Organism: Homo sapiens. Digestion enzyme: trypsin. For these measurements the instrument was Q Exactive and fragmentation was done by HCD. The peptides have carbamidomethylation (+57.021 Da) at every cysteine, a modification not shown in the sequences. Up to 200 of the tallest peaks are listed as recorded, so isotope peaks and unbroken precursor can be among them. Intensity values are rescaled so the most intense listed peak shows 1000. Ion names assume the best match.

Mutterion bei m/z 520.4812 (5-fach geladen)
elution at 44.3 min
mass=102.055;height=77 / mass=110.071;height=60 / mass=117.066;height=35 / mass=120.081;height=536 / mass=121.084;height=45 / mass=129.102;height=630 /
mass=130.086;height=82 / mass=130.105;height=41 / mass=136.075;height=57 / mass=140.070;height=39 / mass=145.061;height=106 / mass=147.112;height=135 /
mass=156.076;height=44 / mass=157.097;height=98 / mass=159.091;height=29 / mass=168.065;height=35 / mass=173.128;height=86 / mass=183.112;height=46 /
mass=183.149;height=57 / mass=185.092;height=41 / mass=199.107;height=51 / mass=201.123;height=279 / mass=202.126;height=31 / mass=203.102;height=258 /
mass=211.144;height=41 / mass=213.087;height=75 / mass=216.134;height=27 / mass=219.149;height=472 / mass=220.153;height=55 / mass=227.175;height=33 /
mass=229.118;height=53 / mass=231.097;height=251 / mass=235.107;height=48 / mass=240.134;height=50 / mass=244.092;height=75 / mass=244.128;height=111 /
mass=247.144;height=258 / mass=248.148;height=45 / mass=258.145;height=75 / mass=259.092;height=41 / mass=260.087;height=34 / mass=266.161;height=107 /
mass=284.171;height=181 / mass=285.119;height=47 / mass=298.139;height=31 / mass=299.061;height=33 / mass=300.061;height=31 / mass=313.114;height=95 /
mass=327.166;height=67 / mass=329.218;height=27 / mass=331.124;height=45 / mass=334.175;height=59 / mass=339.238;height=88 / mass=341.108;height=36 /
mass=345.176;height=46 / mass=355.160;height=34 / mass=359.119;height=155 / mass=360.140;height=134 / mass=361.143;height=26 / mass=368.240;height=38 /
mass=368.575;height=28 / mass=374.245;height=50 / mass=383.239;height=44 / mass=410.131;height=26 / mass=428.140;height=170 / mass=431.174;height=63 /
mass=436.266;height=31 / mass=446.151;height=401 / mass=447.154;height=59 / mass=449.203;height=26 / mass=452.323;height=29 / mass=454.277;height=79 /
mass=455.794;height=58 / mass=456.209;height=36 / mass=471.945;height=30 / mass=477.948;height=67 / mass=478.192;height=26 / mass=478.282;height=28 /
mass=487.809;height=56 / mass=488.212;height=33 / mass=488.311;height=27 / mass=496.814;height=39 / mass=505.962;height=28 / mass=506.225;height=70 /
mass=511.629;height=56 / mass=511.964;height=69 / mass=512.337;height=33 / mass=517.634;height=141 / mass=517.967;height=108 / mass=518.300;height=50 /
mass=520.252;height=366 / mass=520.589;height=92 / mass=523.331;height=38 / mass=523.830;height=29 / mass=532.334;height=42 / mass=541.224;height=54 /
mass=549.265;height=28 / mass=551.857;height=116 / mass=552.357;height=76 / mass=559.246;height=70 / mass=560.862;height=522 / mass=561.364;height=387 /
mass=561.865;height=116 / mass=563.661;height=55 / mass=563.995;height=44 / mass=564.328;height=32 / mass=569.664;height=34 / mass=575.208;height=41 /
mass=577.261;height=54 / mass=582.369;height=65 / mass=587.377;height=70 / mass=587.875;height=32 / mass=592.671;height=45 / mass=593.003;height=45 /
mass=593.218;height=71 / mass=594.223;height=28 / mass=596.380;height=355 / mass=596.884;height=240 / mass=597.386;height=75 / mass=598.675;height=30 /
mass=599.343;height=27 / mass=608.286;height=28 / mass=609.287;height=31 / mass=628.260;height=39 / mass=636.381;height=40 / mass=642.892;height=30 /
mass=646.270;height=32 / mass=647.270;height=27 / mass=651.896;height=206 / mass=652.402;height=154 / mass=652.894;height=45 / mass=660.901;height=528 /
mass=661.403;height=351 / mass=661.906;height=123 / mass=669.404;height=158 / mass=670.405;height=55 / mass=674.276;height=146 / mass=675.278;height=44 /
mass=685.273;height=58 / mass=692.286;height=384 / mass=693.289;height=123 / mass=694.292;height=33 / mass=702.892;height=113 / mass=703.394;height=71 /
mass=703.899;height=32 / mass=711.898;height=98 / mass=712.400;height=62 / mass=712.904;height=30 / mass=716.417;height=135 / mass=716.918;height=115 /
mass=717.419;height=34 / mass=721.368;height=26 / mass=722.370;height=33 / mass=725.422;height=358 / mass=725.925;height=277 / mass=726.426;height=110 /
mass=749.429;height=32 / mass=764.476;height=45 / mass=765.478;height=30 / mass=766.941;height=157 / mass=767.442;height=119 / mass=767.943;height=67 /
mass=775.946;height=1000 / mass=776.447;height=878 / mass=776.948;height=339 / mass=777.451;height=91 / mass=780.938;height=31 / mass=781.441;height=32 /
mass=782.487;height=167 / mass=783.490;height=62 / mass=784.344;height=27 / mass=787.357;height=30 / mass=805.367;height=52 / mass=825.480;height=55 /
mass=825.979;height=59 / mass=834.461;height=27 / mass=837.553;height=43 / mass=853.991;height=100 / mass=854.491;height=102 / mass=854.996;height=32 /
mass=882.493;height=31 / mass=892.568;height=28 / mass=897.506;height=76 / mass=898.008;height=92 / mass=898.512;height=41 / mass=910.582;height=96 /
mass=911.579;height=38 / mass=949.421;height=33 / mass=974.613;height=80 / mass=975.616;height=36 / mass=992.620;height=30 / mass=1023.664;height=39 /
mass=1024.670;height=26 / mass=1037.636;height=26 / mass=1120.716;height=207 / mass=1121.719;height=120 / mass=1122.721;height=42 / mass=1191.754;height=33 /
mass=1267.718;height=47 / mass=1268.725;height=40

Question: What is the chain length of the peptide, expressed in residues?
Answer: The peptide is 25 residues long.

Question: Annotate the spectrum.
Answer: 147.112 y1, 284.171 y2, 383.239 y3, 454.277 y4, 582.369 y5, 669.404 y6, 782.487 y7, 910.582 y8, 455.794 y8 2+, 1023.664 y9, 512.337 y9 2+, 1120.716 y10, 560.862 y10 2+, 374.245 y10 3+, 1191.754 y11, 596.380 y11 2+, 660.901 y12 2+, 725.422 y13 2+, 775.946 y14 2+, 517.634 y14 3+, 825.480 y15 2+, 853.991 y16 2+, 569.664 y16 3+, 897.506 y17 2+, 598.675 y17 3+, 247.144 b2, 334.175 b3, 449.203 b4, 506.225 b5, 577.261 b6, 692.286 b7, 805.367 b8, 949.421 b10, 129.102 y1-H2O, 130.086 y1-NH3, 266.161 y2-H2O, 436.266 y4-H2O, 764.476 y7-H2O, 892.568 y8-H2O, 551.857 y10-H2O 2+, 587.377 y11-H2O 2+, 651.896 y12-H2O 2+, 716.417 y13-H2O 2+, 766.941 y14-H2O 2+, 488.212 b5-H2O, 559.246 b6-H2O, 674.276 b7-H2O, 787.357 b8-H2O, 219.149 a2, 549.265 a6, 117.066 int SG-CO, 145.061 int SG, 157.097 int GV, 173.128 int LS-CO, 183.112 int LS-H2O, 183.149 int PL-CO, 201.123 int LS, 203.102 int TE-CO, 211.144 int PL, 213.087 int TE-H2O, 216.134 int SK, 229.118 int DL, 231.097 int TE, 235.107 int FS, 240.134 int LSG-H2O, 244.092 int N(deam)GA, 244.128 int SGV, 258.145 int LSG, 259.092 int EE, 260.087 int SN(deam)G, 298.139 int EAP, 329.218 int KLS, 331.124 int SN(deam)GA, 339.238 int PLK, 345.176 int SGVT, 359.119 int N(deam)GAD, 360.140 int TEE, 431.174 int TEEA, 452.323 int PLKL, 102.055 Imm-E, 110.071 Imm-H, 120.081 Imm-F, 121.084 Imm-F iso1, 130.105 y1-H2O iso1, 202.126 int LS iso1, 220.153 a2 iso1, 248.148 b2 iso1, 361.143 int TEE iso1, 517.967 y14 3+ iso1, 518.300 y14 3+ iso2, 552.357 y10-H2O 2+ iso1, 561.364 y10 2+ iso1, 561.865 y10 2+ iso2, 587.875 y11-H2O 2+ iso1, 596.884 y11 2+ iso1, 597.386 y11 2+ iso2, 652.402 y12-H2O 2+ iso1, 661.403 y12 2+ iso1, 661.906 y12 2+ iso2, 670.405 y6 iso1, 675.278 b7-H2O iso1, 693.289 b7 iso1, 694.292 b7 iso2, 716.918 y13-H2O 2+ iso1, 717.419 y13-H2O 2+ iso2, 725.925 y13 2+ iso1, 726.426 y13 2+ iso2, 765.478 y7-H2O iso1, 767.442 y14-H2O 2+ iso1, 767.943 y14-H2O 2+ iso2, 776.447 y14 2+ iso1, 776.948 y14 2+ iso2, 777.451 y14 2+ iso3, 783.490 y7 iso1, 825.979 y15 2+ iso1, 854.491 y16 2+ iso1, 854.996 y16 2+ iso2, 898.008 y17 2+ iso1, 898.512 y17 2+ iso2, 911.579 y8 iso1, 1024.670 y9 iso1, 1121.719 y10 iso1, 1122.721 y10 iso2

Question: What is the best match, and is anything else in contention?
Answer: VFSN(deam)GADLSGVTEEAPLKLSKAVHK
Assignment confidence: 95%
Other possibilities: none found

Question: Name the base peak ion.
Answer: The signal at m/z 775.946 corresponds to y14 2+, namely the last 14 residues (TEEAPLKLSKAVHK), charge 2+.

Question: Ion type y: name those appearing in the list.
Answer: y1, y2, y3, y4, y5, y6, y7, y8, y9, y10, y11, y12, y13, y14, y15, y16 and y17.